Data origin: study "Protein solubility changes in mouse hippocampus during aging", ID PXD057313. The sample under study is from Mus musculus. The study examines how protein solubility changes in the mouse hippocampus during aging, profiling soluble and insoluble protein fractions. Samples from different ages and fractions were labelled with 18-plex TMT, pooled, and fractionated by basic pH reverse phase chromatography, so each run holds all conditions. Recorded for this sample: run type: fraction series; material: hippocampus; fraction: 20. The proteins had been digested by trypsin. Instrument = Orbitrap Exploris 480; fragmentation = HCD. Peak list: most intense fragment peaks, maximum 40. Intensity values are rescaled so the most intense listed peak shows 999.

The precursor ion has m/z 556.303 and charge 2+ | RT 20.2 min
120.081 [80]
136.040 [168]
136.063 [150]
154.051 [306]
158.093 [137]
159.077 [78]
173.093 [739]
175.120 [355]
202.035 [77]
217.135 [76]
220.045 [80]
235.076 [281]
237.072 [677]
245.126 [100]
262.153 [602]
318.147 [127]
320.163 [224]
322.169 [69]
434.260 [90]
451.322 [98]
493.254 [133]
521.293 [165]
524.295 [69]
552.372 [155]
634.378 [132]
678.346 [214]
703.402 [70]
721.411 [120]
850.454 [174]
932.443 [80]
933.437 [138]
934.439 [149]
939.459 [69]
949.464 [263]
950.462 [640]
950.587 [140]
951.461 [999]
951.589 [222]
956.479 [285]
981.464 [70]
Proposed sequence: (+304.21)-ESLSESR
Probability: 90%
Alternative assignments: (+304.21)-EISSESR 10%
More than one peptide fits the precursor and some of the fragments.
Explained intensity: 25% | Bond coverage: 6 of 6 | Taxon: Mus musculus | Neutral mass: 1110.591 Da
Matched peaks, assuming the first: y1-NH3 at 158.093, y1 at 175.120, y2-NH3 at 245.126, y2 at 262.153, b1 at 434.260, b2 at 521.293, b3 at 634.378, y6 at 678.346, b4-H2O at 703.402, b4 at 721.411, b5 at 850.454